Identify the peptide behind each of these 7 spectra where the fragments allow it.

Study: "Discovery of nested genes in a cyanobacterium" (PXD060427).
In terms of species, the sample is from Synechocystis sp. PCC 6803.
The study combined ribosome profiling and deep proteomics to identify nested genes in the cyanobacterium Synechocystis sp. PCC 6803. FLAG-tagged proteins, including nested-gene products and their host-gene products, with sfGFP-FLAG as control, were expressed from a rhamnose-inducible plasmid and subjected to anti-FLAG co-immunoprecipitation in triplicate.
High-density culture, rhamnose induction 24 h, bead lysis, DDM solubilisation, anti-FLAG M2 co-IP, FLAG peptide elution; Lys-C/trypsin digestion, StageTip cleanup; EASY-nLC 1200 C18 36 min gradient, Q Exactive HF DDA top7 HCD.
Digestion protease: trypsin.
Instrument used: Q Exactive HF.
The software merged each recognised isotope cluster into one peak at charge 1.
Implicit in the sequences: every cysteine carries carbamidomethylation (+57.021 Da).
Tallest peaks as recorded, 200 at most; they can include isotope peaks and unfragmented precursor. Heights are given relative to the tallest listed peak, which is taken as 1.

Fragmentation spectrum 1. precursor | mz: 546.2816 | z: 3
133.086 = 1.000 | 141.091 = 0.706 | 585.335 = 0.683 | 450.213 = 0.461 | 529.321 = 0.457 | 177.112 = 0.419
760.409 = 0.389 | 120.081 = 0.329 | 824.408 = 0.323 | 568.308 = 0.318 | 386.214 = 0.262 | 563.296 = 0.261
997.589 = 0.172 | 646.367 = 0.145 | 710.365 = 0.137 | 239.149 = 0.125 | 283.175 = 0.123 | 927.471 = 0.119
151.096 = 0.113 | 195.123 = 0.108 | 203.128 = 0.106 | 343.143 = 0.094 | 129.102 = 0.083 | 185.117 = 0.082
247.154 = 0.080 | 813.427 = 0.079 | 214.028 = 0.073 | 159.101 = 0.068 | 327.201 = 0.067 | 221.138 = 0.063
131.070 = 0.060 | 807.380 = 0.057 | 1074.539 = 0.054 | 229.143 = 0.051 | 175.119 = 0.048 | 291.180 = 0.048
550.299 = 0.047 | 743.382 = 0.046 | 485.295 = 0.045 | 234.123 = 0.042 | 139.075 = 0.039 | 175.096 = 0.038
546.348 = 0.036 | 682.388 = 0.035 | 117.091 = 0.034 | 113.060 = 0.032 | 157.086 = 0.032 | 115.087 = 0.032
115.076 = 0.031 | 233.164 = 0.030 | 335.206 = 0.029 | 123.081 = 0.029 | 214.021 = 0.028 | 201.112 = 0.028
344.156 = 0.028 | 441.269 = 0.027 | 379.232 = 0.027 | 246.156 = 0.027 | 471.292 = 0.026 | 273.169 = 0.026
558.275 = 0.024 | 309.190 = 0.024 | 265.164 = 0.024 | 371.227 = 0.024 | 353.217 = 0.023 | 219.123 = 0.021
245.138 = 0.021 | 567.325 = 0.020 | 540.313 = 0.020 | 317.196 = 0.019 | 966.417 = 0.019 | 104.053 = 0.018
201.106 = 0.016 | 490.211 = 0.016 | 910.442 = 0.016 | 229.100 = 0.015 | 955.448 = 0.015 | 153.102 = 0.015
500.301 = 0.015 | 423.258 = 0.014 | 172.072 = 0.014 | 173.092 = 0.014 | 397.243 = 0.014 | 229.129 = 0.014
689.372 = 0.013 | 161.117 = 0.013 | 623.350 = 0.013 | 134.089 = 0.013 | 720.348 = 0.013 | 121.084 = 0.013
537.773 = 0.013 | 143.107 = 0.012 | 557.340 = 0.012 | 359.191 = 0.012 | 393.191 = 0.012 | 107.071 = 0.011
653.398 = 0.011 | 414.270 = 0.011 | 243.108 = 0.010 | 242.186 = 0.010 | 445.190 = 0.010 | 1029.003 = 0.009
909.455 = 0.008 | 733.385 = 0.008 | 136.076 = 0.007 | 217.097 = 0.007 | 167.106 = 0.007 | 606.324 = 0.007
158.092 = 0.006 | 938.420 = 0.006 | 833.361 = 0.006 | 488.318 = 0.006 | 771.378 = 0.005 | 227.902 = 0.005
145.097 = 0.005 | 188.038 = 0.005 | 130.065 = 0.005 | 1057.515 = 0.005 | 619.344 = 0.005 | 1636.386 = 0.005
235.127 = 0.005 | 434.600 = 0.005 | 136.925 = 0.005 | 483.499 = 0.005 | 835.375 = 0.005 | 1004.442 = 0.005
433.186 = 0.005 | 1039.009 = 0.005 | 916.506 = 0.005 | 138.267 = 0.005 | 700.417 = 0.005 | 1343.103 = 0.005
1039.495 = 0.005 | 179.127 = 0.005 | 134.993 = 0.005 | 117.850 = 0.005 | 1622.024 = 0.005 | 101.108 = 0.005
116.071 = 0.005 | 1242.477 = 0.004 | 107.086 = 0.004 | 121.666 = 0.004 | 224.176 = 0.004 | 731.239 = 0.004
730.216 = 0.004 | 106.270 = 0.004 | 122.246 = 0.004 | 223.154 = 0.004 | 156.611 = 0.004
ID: KLTAGNPMNFLGM(ox)AR
Assignment confidence: 99%
Runners-up: nothing close
Calculated monoisotopic mass: 1635.8225 Da
Measured neutral mass: 1635.823 Da
Order not fixed by the main ion series: K1-L2, T3-A4
Ions assigned: y1 at 175.119 | y2 at 246.156 | y3 at 393.191 | y4 at 450.213 | y5 at 563.296 | y6 at 710.365 | y7 at 824.408 | y8 at 955.448 | b2 at 242.186 | b4 at 414.270 | b5 at 471.292 | b6 at 585.335 | b7 at 682.388 | b8 at 813.427 | b9 at 927.471 | b10 at 1074.539 | b10^2 at 537.773 | y1-NH3 at 158.092 | y2-NH3 at 229.129 | y4-CH4SO at 386.214 | y4-NH3 at 433.186 | y4-NH3^2 at 217.097 | y6-CH4SO at 646.367 | y7-CH4SO at 760.409 | y7-NH3 at 807.380 | y8-NH3 at 938.420 | b2-H2O at 224.176 | b4-NH3 at 397.243 | b6-H2O at 567.325 | b6-NH3 at 568.308 | b9-H2O at 909.455 | b9-NH3 at 910.442 | b10-NH3 at 1057.515 | a1 at 101.108 | a6 at 557.340 | int(AGN) at 243.108 | int(NPM) at 343.143 | int(TAGN) at 344.156 | int(PMNF) at 490.211 | imm. M at 104.053 | imm. F at 120.081 | imm. F iso1 at 121.084

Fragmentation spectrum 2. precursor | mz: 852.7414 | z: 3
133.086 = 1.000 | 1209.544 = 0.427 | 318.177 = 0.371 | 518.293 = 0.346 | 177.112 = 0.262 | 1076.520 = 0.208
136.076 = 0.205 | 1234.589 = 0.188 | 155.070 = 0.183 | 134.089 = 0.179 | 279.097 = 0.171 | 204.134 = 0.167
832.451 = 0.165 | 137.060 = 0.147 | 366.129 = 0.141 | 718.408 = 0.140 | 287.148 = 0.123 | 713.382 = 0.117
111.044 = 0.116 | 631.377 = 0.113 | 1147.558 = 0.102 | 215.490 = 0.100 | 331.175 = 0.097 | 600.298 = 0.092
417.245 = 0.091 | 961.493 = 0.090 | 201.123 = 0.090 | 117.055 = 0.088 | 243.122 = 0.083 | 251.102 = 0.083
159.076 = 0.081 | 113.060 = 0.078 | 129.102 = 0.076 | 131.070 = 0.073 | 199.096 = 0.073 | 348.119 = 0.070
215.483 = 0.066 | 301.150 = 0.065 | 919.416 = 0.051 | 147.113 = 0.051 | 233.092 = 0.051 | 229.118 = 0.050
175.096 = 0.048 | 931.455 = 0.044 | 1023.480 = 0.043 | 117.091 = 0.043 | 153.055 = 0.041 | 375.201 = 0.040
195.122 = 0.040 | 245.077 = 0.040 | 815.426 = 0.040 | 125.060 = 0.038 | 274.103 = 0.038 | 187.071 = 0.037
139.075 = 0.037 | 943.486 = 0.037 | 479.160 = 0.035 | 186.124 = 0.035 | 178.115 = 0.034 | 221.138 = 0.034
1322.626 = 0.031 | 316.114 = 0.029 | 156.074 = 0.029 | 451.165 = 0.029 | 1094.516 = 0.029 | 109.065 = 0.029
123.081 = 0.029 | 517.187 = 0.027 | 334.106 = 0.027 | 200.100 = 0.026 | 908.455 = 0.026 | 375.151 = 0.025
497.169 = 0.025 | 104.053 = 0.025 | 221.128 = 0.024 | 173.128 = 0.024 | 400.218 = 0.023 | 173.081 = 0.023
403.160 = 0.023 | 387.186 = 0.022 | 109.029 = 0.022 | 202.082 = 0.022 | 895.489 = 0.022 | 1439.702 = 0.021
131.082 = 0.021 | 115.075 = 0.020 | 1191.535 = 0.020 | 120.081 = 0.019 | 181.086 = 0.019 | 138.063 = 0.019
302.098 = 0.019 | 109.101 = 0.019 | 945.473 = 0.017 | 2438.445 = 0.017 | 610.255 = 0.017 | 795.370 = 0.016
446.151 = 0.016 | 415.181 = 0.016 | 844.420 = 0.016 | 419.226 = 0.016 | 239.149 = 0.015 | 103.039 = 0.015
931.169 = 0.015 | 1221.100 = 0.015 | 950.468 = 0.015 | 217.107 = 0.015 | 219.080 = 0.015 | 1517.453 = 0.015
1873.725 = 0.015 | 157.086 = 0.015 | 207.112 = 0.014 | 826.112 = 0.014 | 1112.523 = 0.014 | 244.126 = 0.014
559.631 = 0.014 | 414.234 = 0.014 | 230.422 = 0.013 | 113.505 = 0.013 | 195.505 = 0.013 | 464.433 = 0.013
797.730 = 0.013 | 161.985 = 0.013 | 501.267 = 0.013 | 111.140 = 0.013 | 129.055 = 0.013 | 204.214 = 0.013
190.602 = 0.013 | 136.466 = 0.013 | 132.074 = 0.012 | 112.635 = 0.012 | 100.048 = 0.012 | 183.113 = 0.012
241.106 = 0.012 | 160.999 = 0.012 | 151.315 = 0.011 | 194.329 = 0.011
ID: YDSMLGKLDADISADENSITVNGK
Assignment confidence: 99%
Runners-up: nothing close
Calculated monoisotopic mass: 2555.2061 Da
Measured neutral mass: 2555.202 Da
Order not fixed by the main ion series: Y1-D2
Ions assigned: y1 at 147.113 | y2 at 204.134 | y3 at 318.177 | y4 at 417.245 | y5 at 518.293 | y6 at 631.377 | y7 at 718.408 | y8 at 832.451 | y9 at 961.493 | y10 at 1076.520 | y11 at 1147.558 | y12 at 1234.589 | y18^2 at 945.473 | b2 at 279.097 | b3 at 366.129 | b4 at 497.169 | b5 at 610.255 | b7 at 795.370 | b8 at 908.455 | b9 at 1023.480 | b10 at 1094.516 | b11 at 1209.544 | b12 at 1322.626 | y1-H2O at 129.102 | y2-H2O at 186.124 | y3-NH3 at 301.150 | y4-NH3 at 400.218 | y5-NH3 at 501.267 | y8-NH3 at 815.426 | y9-H2O at 943.486 | b3-H2O at 348.119 | b4-H2O at 479.160 | b11-H2O at 1191.535 | a2 at 251.102 | int(SA-CO) at 131.082 | int(SA) at 159.076 | int(IS-CO) at 173.128 | int(IS-H2O) at 183.113 | int(DA) at 187.071 | int(IS) at 201.123 | int(NS) at 202.082 | int(SM) at 219.080 | int(LD) at 229.118 | int(DE) at 245.077 | int(SAD) at 274.103 | int(DAD) at 302.098 | int(ADE) at 316.114 | int(DSM) at 334.106 | int(ADIS) at 387.186 | int(GKLD) at 414.234 | int(LDAD) at 415.181 | int(DENS) at 446.151 | imm. M at 104.053 | imm. Y at 136.076

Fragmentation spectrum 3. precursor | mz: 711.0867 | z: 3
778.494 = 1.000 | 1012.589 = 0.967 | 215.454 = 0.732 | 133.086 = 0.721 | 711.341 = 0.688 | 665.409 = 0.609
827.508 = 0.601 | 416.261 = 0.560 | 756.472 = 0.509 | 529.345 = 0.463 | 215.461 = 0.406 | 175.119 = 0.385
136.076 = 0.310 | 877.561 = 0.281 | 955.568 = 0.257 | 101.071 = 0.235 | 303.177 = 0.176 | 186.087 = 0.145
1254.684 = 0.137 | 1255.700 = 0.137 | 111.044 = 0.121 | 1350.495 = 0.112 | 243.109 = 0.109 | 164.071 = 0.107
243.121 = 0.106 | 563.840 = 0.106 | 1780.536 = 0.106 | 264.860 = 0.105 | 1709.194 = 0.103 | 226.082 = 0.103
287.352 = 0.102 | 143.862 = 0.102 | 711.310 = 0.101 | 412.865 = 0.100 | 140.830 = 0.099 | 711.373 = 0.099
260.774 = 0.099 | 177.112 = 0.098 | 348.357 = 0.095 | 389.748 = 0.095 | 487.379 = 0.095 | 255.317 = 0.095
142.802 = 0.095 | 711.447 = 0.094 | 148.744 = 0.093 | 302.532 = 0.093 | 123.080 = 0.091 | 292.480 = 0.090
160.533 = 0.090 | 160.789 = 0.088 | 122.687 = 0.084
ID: LGRPAAVLVNQGQANLILQR
Assignment confidence: 99%
Runners-up: nothing close
Calculated monoisotopic mass: 2130.2386 Da
Measured neutral mass: 2130.238 Da
Order not fixed by the main ion series: L1-V7, N10-Q11, N15-L16
Ions assigned: y1 at 175.119 | y2 at 303.177 | y3 at 416.261 | y4 at 529.345 | y6 at 756.472 | y7 at 827.508 | y8 at 955.568 | y9 at 1012.589 | y11 at 1254.684 | b7 at 665.409 | b8 at 778.494 | b8^2 at 389.748 | b9 at 877.561 | int(QG) at 186.087 | int(NQ) at 243.109 | imm. Q at 101.071

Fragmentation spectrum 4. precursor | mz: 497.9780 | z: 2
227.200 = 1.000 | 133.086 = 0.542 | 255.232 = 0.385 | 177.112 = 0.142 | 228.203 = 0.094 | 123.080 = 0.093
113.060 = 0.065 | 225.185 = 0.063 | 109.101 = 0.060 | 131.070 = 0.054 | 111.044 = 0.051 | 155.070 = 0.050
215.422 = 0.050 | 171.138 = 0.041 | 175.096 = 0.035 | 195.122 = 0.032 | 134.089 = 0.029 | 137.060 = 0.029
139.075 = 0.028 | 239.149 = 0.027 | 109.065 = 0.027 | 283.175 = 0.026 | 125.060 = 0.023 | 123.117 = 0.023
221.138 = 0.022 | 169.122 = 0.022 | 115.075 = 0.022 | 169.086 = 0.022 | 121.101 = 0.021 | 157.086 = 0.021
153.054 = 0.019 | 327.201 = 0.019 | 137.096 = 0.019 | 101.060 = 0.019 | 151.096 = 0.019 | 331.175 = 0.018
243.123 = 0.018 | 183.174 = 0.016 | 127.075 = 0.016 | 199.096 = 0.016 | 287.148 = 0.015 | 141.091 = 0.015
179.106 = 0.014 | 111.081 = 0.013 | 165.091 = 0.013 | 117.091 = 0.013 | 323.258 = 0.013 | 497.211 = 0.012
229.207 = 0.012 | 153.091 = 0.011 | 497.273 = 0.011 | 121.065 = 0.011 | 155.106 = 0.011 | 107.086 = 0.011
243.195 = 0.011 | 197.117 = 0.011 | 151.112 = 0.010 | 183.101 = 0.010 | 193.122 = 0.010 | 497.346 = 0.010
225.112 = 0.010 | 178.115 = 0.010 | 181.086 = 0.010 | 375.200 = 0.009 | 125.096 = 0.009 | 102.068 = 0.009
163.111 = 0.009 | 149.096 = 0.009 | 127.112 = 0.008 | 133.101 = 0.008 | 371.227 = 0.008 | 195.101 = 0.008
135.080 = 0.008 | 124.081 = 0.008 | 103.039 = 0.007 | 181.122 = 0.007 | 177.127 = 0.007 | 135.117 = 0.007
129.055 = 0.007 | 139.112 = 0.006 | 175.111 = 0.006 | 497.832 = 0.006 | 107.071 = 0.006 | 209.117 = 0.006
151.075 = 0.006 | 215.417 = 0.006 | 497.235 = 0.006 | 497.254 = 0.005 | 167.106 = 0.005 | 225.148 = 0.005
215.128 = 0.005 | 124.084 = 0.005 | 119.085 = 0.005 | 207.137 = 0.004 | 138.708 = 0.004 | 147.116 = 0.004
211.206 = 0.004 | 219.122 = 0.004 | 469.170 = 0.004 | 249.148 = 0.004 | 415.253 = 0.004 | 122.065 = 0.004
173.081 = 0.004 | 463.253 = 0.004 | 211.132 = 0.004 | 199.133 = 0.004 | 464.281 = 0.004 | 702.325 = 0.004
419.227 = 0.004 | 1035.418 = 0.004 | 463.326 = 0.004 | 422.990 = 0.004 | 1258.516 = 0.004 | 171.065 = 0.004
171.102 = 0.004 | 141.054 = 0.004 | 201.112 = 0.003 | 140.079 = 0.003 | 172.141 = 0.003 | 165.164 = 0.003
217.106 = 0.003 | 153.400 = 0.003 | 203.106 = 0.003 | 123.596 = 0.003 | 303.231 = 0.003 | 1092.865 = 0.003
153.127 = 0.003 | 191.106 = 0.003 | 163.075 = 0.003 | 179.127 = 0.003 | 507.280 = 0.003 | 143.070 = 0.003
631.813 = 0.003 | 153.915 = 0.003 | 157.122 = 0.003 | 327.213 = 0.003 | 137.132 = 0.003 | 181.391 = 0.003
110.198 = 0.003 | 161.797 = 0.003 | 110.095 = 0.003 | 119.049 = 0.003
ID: unidentified
Measured neutral mass: 993.941 Da

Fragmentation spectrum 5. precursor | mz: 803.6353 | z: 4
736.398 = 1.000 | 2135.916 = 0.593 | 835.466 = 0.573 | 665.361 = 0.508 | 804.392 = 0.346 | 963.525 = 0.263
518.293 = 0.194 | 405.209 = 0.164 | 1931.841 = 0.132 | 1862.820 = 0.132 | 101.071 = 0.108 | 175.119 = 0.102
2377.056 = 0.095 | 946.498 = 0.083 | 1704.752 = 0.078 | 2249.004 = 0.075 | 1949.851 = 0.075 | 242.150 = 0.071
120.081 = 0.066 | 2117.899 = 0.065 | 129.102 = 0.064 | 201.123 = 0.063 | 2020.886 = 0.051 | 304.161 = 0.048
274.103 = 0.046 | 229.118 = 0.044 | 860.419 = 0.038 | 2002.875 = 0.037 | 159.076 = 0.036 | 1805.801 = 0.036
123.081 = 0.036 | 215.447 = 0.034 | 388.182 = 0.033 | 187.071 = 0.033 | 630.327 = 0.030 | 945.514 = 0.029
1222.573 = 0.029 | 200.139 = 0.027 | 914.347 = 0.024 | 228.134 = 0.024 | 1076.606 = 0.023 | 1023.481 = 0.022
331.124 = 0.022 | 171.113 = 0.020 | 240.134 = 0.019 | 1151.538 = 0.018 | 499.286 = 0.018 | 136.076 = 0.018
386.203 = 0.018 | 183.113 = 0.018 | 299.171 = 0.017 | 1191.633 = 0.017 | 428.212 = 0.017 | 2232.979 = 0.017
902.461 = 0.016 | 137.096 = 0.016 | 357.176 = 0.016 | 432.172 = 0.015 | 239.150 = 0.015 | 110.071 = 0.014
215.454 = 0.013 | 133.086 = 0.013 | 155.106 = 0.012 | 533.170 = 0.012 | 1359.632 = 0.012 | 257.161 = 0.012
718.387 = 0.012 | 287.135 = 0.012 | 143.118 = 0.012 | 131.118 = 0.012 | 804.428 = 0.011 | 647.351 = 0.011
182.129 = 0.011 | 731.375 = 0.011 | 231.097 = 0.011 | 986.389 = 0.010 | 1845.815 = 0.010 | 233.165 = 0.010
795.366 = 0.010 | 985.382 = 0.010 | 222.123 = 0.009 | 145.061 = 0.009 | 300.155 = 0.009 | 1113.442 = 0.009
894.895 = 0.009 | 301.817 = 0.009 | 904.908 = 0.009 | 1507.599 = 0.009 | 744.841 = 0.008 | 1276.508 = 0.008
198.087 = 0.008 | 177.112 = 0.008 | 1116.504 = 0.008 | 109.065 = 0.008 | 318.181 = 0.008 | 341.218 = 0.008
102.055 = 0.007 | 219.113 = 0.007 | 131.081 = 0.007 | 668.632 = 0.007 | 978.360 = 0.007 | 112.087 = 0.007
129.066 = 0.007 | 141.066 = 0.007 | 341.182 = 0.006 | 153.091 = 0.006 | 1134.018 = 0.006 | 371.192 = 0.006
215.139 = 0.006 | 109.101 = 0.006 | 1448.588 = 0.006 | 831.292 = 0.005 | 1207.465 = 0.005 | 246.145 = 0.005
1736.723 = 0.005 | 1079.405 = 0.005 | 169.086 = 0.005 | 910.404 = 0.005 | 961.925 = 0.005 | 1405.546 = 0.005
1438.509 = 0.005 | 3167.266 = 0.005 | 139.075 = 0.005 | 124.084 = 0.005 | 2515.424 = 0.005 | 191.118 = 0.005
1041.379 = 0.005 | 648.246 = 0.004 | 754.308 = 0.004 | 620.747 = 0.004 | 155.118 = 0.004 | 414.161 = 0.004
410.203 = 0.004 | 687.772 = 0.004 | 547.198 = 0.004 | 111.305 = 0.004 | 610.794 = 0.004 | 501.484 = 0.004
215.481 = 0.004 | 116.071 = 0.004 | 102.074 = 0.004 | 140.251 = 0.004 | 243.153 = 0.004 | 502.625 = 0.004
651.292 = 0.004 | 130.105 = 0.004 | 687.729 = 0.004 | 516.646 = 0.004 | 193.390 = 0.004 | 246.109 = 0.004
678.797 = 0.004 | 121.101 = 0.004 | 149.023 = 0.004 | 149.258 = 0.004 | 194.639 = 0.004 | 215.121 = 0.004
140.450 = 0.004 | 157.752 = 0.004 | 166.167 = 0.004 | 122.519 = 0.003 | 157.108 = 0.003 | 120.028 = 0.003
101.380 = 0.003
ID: KQELMTEYQAHETDTGSADLQVAFLTER
Assignment confidence: 99%
Runners-up: nothing close
Calculated monoisotopic mass: 3210.5139 Da
Measured neutral mass: 3210.512 Da
Order not fixed by the main ion series: K1-Q2
Ions assigned: y1 at 175.119 | y2 at 304.161 | y3 at 405.209 | y4 at 518.293 | y5 at 665.361 | y6 at 736.398 | y7 at 835.466 | y8 at 963.525 | y9 at 1076.606 | y10 at 1191.633 | b2 at 257.161 | b3 at 386.203 | b4 at 499.286 | b5 at 630.327 | b6 at 731.375 | b7 at 860.419 | b8 at 1023.481 | b9 at 1151.538 | b10 at 1222.573 | b11 at 1359.632 | b12^2 at 744.841 | b13^2 at 795.366 | b14 at 1704.752 | b15 at 1805.801 | b16 at 1862.820 | b17 at 1949.851 | b18 at 2020.886 | b19 at 2135.916 | b20 at 2249.004 | b21 at 2377.056 | y1-H2O at 157.108 | y2-NH3 at 287.135 | y3-NH3 at 388.182 | y5-H2O at 647.351 | y6-H2O at 718.387 | y8-H2O at 945.514 | y8-NH3 at 946.498 | b2-H2O at 239.150 | b2-NH3 at 240.134 | b2-H2O^2 at 120.081 | b15-NH3^2 at 894.895 | b17-H2O at 1931.841 | b18-H2O at 2002.875 | b19-H2O at 2117.899 | int(TG-CO) at 131.081 | int(TG-H2O) at 141.066 | int(VA-CO) at 143.118 | int(GS) at 145.061 | int(TG) at 159.076 | int(VA) at 171.113 | int(AD) at 187.071 | int(AF-CO) at 191.118 | int(QV-CO) at 200.139 | int(DL-CO) at 201.123 | int(LT) at 215.139 | int(AF) at 219.113 | int(QV) at 228.134 | int(DL) at 229.118 | int(TE) at 231.097 | int(LQ) at 242.150 | int(TGS) at 246.109 | int(DTG) at 274.103 | int(QVA) at 299.171 | int(ADL) at 300.155 | int(VAF) at 318.181 | int(GSAD) at 331.124 | int(LQV) at 341.218 | int(DLQ) at 357.176 | int(QEL) at 371.192 | int(ADLQ) at 428.212 | imm. Q at 101.071 | imm. E at 102.055 | imm. H at 110.071 | imm. R-NH3 at 112.087 | imm. Y at 136.076 | imm. Q iso1 at 102.074 | int(LQ) iso1 at 243.153

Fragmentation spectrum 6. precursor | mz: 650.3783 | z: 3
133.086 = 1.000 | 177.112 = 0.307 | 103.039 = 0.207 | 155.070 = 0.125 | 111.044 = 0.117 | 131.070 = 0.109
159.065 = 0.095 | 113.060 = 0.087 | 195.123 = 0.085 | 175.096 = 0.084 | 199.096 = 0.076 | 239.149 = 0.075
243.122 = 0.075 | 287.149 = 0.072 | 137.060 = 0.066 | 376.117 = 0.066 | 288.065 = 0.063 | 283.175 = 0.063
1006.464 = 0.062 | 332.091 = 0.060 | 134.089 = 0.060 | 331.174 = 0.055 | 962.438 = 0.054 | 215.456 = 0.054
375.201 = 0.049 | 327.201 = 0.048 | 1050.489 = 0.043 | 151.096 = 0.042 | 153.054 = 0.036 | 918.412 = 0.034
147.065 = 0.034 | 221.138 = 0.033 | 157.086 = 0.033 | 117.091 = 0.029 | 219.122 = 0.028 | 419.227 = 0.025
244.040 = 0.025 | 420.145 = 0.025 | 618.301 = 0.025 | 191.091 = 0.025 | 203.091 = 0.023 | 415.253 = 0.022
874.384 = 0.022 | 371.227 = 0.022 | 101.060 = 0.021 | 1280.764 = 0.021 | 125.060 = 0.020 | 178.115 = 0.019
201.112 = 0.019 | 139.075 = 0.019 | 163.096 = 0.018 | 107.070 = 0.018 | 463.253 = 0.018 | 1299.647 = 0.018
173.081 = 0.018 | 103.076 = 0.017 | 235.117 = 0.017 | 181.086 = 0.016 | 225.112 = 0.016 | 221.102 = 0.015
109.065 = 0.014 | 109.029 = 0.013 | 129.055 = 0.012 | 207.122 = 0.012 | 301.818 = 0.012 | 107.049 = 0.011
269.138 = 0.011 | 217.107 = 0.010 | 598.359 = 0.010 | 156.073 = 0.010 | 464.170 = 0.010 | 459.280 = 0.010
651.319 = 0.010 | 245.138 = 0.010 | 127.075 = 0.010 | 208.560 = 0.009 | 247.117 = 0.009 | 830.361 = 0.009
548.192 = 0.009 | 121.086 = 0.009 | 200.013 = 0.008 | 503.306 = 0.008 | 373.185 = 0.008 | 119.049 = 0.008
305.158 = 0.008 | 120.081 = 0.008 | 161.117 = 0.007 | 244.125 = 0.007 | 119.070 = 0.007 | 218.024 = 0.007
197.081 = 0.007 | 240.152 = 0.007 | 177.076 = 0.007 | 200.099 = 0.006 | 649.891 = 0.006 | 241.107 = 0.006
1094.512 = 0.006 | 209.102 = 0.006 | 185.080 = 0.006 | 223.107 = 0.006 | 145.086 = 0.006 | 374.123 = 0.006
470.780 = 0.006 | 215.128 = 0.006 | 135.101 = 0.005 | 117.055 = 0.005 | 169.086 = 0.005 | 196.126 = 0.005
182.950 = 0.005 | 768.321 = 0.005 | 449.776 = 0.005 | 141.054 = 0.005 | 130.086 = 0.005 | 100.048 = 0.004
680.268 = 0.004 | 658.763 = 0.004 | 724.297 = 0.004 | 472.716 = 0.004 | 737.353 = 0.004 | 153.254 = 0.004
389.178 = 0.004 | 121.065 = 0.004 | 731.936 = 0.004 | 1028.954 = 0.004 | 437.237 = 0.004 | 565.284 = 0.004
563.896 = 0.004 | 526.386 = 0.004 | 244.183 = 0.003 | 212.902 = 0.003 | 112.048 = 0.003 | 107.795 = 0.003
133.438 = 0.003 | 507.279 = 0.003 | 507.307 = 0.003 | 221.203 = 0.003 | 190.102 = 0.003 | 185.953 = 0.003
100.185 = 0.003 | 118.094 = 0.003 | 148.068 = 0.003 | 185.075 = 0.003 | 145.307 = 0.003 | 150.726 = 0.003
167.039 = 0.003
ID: unassigned
Measured neutral mass: 1948.113 Da

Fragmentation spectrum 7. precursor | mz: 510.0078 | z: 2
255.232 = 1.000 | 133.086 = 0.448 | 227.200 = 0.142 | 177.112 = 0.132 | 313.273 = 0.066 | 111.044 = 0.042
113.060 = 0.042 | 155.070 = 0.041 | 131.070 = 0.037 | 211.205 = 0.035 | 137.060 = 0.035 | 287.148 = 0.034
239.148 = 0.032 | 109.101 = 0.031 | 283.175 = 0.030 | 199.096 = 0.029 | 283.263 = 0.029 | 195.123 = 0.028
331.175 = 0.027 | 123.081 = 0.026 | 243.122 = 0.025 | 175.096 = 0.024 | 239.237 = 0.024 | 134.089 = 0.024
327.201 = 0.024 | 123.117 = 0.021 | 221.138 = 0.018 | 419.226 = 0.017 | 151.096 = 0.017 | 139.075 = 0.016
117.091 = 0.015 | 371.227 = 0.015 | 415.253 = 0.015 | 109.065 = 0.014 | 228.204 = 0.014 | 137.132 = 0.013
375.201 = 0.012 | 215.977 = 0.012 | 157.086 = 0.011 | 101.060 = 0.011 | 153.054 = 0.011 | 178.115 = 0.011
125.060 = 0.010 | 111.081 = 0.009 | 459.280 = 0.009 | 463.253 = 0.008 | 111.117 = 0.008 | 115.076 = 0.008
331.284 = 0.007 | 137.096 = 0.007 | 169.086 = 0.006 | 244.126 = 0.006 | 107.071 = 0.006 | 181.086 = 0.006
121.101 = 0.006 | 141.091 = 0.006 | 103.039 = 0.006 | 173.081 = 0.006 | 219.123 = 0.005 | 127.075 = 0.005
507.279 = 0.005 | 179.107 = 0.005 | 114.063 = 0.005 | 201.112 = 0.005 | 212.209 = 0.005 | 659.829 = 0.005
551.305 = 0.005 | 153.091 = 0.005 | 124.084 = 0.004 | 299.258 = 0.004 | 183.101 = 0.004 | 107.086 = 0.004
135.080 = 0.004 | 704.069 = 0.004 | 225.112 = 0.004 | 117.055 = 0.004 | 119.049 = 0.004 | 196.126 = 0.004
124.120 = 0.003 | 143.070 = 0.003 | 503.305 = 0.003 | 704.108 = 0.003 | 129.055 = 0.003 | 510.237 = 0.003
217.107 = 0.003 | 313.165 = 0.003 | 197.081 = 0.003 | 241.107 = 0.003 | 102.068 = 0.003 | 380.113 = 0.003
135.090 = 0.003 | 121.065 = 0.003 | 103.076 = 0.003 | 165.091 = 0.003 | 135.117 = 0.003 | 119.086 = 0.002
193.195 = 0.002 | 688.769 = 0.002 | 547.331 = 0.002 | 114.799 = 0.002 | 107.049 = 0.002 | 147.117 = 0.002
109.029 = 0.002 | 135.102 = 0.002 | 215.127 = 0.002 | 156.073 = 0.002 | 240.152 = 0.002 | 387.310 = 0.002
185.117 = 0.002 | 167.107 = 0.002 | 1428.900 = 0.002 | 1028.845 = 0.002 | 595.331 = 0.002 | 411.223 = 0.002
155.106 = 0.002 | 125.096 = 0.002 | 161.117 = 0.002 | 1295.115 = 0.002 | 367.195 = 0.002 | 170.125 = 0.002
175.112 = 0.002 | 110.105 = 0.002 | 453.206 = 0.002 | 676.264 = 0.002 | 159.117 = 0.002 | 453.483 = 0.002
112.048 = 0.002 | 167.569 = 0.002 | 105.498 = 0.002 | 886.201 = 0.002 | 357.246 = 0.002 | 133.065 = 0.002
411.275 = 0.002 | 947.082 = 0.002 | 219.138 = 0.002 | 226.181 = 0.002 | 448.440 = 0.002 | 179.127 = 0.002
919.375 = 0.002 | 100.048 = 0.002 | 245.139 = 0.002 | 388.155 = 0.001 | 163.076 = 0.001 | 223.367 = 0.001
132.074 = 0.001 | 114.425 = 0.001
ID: unassigned
Measured neutral mass: 1018.001 Da